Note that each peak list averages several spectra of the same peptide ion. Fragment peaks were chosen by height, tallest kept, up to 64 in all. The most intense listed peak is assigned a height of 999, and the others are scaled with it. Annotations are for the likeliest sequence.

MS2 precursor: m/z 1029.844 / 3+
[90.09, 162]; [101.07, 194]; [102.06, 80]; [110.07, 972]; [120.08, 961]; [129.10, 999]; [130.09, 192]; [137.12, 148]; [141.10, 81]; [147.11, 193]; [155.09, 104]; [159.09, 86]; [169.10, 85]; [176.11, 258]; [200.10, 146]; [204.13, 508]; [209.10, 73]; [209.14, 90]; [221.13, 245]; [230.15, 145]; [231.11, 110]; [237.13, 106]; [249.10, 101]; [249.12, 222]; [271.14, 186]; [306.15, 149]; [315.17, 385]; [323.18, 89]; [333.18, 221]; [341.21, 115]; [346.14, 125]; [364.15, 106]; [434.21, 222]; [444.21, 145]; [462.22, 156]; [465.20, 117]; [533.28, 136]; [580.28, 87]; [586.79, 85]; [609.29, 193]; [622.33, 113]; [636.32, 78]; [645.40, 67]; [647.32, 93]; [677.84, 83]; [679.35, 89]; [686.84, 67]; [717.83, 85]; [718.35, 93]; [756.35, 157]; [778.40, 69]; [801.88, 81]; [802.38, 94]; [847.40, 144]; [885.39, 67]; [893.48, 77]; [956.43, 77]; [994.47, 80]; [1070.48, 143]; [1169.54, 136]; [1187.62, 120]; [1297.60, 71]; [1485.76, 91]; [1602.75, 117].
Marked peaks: 147.11 y1 | 204.13 y2 | 333.18 y3 | 462.22 y4 | 609.29 y5 | 756.35 y6 | 885.39 y7 | 956.43 y8 | 1070.48 y9 | 1169.54 y10 | 1297.60 y11 | 717.83 y12²⁺ | 1602.75 y14 | 801.88 y14²⁺ | 249.12 b2 | 364.15 b3 | 465.20 b4 | 778.40 b7 | 586.79 b10²⁺ | 636.32 b11²⁺ | 686.84 b12²⁺ | 1485.76 b13 | 129.10 y1-H2O | 130.09 y1-NH3 | 315.17 y3-H2O | 444.21 y4-H2O | 231.11 b2-H2O | 346.14 b3-H2O | 677.84 b12-H2O²⁺ | 221.13 a2 | 141.10 int(PA-CO) | 169.10 int(PA) | 209.10 int(AH) | 209.14 int(HV-CO) | 230.15 int(TK) | 237.13 int(HV) | 306.15 int(PAH) | 434.21 int(PAHQ) | 533.28 int(PAHQV) | 647.32 int(PAHQVN) | 101.07 Imm-Q | 102.06 Imm-E | 110.07 Imm-H | 120.08 Imm-F | 802.38 y14²⁺ iso1
First choice: FTDTKGKEQHVTIPAHQVNAEFFEEGK
Confidence: 99%
Molecular formula: C138H207N37O44
Theoretical neutral mass: 3086.5098 Da
Intensity explained: 80%
Bonds covered: 20 of 26
From protein: Glutamine synthetase (glnA, P0A9C5)
Taxon: Escherichia coli
Order not shown by the fragments: F1-T2, K5-K7, E8-H10, P14-A15

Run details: The biological material was derived from Escherichia coli. Precursors were fragmented using HCD.